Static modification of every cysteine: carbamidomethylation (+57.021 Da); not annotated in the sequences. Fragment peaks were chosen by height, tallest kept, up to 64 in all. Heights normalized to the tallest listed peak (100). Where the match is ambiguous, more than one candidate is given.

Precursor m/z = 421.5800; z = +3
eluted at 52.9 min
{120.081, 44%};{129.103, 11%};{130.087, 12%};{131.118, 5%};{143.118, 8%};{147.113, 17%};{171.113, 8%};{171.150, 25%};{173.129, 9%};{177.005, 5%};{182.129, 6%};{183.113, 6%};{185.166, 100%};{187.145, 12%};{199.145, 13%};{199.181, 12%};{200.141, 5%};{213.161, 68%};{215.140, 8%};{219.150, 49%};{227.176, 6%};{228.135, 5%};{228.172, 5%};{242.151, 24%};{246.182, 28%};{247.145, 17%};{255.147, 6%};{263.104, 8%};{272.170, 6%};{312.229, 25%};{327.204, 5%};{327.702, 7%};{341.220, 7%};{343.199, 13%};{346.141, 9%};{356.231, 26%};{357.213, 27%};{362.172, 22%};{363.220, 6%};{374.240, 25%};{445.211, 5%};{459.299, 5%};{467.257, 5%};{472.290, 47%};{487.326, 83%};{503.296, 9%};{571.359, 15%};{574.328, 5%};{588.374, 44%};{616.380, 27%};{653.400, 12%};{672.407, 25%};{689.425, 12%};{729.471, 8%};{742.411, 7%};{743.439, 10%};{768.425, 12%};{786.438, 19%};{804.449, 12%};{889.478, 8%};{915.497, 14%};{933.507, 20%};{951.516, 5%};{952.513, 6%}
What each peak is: imm F 120.081, y1-H2O 129.103, y1-NH3 130.087, y1 147.113, internal-VV-CO 171.150, a2 185.166, internal-TL-CO 187.145, internal-VV 199.145, internal-QV-CO 200.141, b2 213.161, internal-TL 215.140, internal-VF-CO 219.150, internal-QV 228.135, y2-H2O 228.172, internal-LQ 242.151, y2 246.182, internal-VF 247.145, internal-FD 263.104, b3 312.229, internal-LQV 341.220, internal-TLQ 343.199, y3-H2O 356.231, y3-NH3 357.213, internal-VFD 362.172, y3 374.240, b4 459.299, y8-H2O²⁺ 467.257, y4 487.326, b5 574.328, y5 588.374, y6 689.425, y7-H2O 786.438, y7 804.449, y8-H2O 933.507, y8 951.516, y8+i 952.513
Interpretation: LVVFDTTLQVK (90%)
Modifications: none; Formula: C59H99N13O17; Monoisotopic mass: 1261.7282 Da; Share of listed intensity explained: 73%; Protein's organism: Homo sapiens; Stretches of unproven order: L1-V2

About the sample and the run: The material is from Homo sapiens. Proteins were digested with trypsin. Fragmentation type: HCD.